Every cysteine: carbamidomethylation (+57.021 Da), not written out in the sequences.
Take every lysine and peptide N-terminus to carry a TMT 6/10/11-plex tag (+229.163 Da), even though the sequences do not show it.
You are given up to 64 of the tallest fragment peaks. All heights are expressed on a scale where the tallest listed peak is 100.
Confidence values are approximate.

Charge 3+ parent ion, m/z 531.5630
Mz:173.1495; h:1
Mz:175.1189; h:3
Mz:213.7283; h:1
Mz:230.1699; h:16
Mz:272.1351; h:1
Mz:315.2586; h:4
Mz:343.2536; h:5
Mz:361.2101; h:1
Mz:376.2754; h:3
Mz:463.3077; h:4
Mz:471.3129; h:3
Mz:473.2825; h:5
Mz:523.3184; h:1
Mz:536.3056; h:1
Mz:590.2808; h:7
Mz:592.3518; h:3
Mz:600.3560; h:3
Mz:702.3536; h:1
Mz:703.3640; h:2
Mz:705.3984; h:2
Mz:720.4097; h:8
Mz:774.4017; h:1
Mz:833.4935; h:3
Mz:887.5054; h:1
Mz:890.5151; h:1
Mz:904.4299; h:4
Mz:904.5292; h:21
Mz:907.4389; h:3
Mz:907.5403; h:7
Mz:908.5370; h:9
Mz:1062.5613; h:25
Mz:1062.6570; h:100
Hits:
1. MCSCCECK - 0.90
Elemental formula: C55[13C]8H107N15[15N]2O20S5
Mass error: -1.2 ppm
Matched intensity: 8%
Cleavages seen: 3 of 7
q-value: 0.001
Source protein: Collagen alpha-1(VI) chain (COL6A1, P12109)
Residues whose order the peaks leave open: C2-E6
Peak labels:
ion	m/z
tag ion	230.1699
b1	361.2101
y1	376.2754
y2	536.3056

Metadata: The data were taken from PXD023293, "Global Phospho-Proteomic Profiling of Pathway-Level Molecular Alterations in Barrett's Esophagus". The sample derives from Homo sapiens. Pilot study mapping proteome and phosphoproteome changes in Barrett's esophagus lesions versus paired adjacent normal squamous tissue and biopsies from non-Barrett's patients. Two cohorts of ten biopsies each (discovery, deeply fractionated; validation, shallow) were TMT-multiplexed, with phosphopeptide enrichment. Experimental condition: material: esophageal biopsy; multiplexed: Barrett's esophagus, paired adjacent normal and non-Barrett's control biopsies. Enzyme used for proteolysis: trypsin. The measurements were made on Q Exactive HF-X. Fragment m/z values are singly charged equivalents where a charge could be assigned, and as recorded otherwise.